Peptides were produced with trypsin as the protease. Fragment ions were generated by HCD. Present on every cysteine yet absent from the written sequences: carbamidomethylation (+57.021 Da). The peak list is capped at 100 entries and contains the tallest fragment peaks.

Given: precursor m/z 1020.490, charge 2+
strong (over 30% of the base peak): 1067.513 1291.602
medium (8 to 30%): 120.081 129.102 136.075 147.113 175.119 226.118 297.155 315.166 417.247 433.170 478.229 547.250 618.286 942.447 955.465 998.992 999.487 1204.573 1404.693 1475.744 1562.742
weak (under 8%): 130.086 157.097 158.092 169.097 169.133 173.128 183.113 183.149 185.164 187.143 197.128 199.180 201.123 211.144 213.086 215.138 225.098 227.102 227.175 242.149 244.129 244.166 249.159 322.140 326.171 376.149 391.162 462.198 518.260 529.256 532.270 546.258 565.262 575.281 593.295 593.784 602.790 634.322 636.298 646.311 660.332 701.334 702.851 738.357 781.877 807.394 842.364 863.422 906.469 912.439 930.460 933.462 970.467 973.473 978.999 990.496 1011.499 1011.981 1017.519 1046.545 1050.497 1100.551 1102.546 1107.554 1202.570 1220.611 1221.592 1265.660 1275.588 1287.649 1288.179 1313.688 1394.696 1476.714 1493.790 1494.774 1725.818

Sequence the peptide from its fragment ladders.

The precursor ion (m/z 1020.490, charge 2+) has a neutral mass of 2038.965 Da.

We read the y series from the C-terminus, starting from water plus a proton (19.018):
y1 175.119: +156.101 = R
y3 417.247: +242.128 = a gap (could be E + L/I, or K + N, in either order)
y4 532.270: +115.023 = D
y5 660.332: +128.062 = Q
y6 807.394: +147.062 = F
y7 970.467: +163.073 = Y
y8 1067.513: +97.046 = P
y9 1204.573: +137.060 = H
y10 1291.602: +87.029 = S
y11 1404.693: +113.091 = L/I
y12 1475.744: +71.051 = A
From the last y ion up to MH+: 564.23 = a gap that this step does not resolve

b ladder from the N-terminus, baseline proton = 1.007:
b 157.097: +156.090 = a gap (could be R, or G + V, in either order)
b 244.129: +87.032 = S
b 315.166: +71.037 = A
b 478.229: +163.063 = Y
b 565.262: +87.033 = S
b 636.298: +71.036 = A
b 973.473: +337.175 = a gap that this step does not resolve

Sequence with mass gaps: [156.090]SAYSALSHPYFQD[242.128]R. Any L could be I.

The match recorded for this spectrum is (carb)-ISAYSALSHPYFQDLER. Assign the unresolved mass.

156.090: (carb)-I, 156.090 by calculation
242.128: LE, 242.127 by calculation
Whole peptide: calculated 2038.975 Da, measured 2038.965.

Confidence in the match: 0.99
Annotation:
imm F: 120.081
a(1): 129.102
imm Y: 136.075
b(1): 157.097
y(1)-17: 158.092
int(LS-28): 173.128
y(1): 175.119
int(LS-18): 183.113
int(LS): 201.123
int(SH): 225.098
b(2)-18: 226.118
b(2): 244.129
b(3)-18: 297.155
b(3): 315.166
int(SAY): 322.140
int(FQD): 391.162
y(3): 417.247
b(4): 478.229
y(4): 532.270
b(5)-18: 547.250
b(5): 565.262
y(9)-18^2: 593.784
y(9)^2: 602.790
b(6)-18: 618.286
b(6): 636.298
y(10)^2: 646.311
y(5): 660.332
y(11)^2: 702.851
y(12)^2: 738.357
y(13)^2: 781.877
y(6): 807.394
y(14)^2: 863.422
y(16)^2: 942.447
b(9)-18: 955.465
y(7): 970.467
b(9): 973.473
prec-18^2: 1011.499
prec-17^2: 1011.981
y(8)-17: 1050.497
y(8): 1067.513
y(9): 1204.573
y(10): 1291.602
y(11): 1404.693
y(12): 1475.744
y(13): 1562.742
y(14): 1725.818